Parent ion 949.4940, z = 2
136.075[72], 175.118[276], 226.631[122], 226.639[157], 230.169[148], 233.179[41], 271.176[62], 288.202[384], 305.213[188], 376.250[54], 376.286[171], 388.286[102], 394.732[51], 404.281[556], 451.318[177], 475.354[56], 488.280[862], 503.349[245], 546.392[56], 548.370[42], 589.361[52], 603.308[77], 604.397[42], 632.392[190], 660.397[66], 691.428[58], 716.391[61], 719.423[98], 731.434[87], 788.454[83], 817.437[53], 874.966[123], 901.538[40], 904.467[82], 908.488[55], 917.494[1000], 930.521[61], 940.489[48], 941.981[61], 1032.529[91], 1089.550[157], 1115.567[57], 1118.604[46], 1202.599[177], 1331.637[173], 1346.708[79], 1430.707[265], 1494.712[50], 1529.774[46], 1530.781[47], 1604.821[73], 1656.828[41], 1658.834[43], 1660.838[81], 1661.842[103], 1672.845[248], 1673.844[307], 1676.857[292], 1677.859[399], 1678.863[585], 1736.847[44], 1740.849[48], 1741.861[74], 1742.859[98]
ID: (tmtpro)-VVESM(ox)QSTLDAEIR, 99%
Modifications: a TMTpro tag on the N-terminus and oxidation on M5
Formula: C73[13C]7H137N19[15N]2O29S
Theoretical neutral mass: 1896.9787 Da
Explained intensity: 56%
Observed mass: 1896.973 Da
Residues the ladder does not order: A11-E12
Assignments:
136.075[72] = n/a, 175.118[276] = y1, 226.631[122] = n/a, 226.639[157] = n/a, 230.169[148] = n/a, 233.179[41] = n/a, 271.176[62] = y2-17, 288.202[384] = y2, 305.213[188] = whole tag, 376.250[54] = n/a, 376.286[171] = a1, 388.286[102] = n/a, 394.732[51] = n/a, 404.281[556] = b1, 451.318[177] = n/a, 475.354[56] = a2, 488.280[862] = y4, 503.349[245] = b2, 546.392[56] = n/a, 548.370[42] = n/a, 589.361[52] = n/a, 603.308[77] = y5, 604.397[42] = a3, 632.392[190] = b3, 660.397[66] = n/a, 691.428[58] = a4, 716.391[61] = y6, 719.423[98] = b4, 731.434[87] = n/a, 788.454[83] = n/a, 817.437[53] = y7, 874.966[123] = n/a, 901.538[40] = n/a, 904.467[82] = y8, 908.488[55] = n/a, 917.494[1000] = p-64^2+, 930.521[61] = b6-64, 940.489[48] = p-18^2+, 941.981[61] = n/a, 1032.529[91] = y9, 1089.550[157] = n/a, 1115.567[57] = y10-64, 1118.604[46] = b8-64, 1202.599[177] = y11-64, 1331.637[173] = y12-64, 1346.708[79] = b10-64, 1430.707[265] = y13-64, 1494.712[50] = y13, 1529.774[46] = n/a, 1530.781[47] = n/a, 1604.821[73] = n/a, 1656.828[41] = n/a, 1658.834[43] = n/a, 1660.838[81] = n/a, 1661.842[103] = n/a, 1672.845[248] = n/a, 1673.844[307] = n/a, 1676.857[292] = n/a, 1677.859[399] = n/a, 1678.863[585] = n/a, 1736.847[44] = n/a, 1740.849[48] = n/a, 1741.861[74] = n/a, 1742.859[98] = n/a

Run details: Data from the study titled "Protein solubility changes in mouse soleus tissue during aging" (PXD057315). Sample: Mus musculus. Experimental condition: run type: fraction series; material: soleus muscle; fraction: 54. The sample was digested using trypsin. Acquired on Orbitrap Exploris 480 with HCD.